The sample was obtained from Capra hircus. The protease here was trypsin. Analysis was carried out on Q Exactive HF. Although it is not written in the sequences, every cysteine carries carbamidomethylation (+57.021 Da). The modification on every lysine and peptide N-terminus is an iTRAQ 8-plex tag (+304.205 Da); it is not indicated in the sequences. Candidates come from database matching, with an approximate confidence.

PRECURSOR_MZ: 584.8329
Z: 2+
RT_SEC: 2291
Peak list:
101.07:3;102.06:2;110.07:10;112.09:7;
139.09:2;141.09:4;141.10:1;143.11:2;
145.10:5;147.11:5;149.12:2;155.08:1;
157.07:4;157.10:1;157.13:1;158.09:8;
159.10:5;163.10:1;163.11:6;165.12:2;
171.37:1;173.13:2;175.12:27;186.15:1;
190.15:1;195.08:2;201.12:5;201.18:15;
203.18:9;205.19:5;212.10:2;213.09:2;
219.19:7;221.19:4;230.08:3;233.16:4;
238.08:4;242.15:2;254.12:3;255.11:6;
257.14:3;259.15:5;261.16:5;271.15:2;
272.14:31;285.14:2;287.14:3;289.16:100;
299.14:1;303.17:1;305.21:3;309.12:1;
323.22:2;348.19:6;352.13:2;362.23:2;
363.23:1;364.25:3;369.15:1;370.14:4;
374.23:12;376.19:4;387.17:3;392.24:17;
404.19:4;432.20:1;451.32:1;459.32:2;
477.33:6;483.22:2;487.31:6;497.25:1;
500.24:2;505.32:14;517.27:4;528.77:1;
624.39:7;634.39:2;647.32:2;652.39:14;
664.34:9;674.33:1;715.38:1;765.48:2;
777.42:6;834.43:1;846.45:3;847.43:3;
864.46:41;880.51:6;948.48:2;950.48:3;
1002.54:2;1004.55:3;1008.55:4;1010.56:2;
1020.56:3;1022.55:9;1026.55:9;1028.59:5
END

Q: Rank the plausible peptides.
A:
1) SLFLDNR [99%]

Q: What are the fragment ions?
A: {"112.09": "Imm-R-17", "158.09": "y1-17", "175.12": "y1", "230.08": "int(DN)", "233.16": "int(LF-28)", "261.16": "int(LF)", "271.15": "y2-18", "272.14": "y2-17", "289.16": "y2", "364.25": "a1", "376.19": "int(FLD)", "387.17": "y3-17", "392.24": "b1", "404.19": "y3", "477.33": "a2", "487.31": "b2-18", "500.24": "y4-17", "505.32": "b2", "517.27": "y4", "624.39": "a3", "634.39": "b3-18", "647.32": "y5-17", "652.39": "b3", "664.34": "y5", "765.48": "b4", "777.42": "y6", "880.51": "b5"}

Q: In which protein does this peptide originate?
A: F-box/LRR-repeat protein 8 (FBXL8, A0A452EQK0), residues 166 to 172 (other genes whose proteins hold it: 2).